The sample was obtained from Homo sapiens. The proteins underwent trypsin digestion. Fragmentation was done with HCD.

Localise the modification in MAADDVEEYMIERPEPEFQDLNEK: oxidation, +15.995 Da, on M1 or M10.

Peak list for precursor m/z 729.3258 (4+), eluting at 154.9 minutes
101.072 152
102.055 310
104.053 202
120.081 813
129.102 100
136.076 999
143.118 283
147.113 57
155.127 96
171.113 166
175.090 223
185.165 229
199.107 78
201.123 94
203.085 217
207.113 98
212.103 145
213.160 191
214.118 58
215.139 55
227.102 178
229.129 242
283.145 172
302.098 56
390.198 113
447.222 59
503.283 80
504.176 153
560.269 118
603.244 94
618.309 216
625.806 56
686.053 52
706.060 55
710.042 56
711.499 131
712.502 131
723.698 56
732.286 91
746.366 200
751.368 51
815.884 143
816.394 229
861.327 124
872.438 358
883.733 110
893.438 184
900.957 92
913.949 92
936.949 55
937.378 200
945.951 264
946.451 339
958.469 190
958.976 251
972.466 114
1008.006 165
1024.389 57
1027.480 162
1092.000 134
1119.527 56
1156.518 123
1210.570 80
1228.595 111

The location is M10: MAADDVEEYM[Oxidation]IERPEPEFQDLNEK. Agreement with b2 at 203.085, y15(2+) at 945.951 and y16(2+) at 1027.480 is found for M10 but not for M1.

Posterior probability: 99%
Assignments: 147.113 y1, 390.198 y3, 503.283 y4, 618.309 y5, 746.366 y6, 893.438 y7, 447.222 y7(2+), 1119.527 y9, 560.269 y9(2+), 751.368 y12(2+), 815.884 y13(2+), 872.438 y14(2+), 945.951 y15(2+), 1027.480 y16(2+), 1092.000 y17(2+), 1156.518 y18(2+), 203.085 b2, 504.176 b5, 603.244 b6, 732.286 b7, 861.327 b8, 1024.389 b9, 129.102 y1-H2O, 913.949 y15-CH4SO(2+), 936.949 y15-H2O(2+), 175.090 a2, 199.107 internal PE-CO, 227.102 internal PE, 302.098 internal ADD, 101.072 imm. Q, 102.055 imm. E, 104.053 imm. M, 120.081 imm. F, 136.076 imm. Y, 946.451 y15(2+) isotope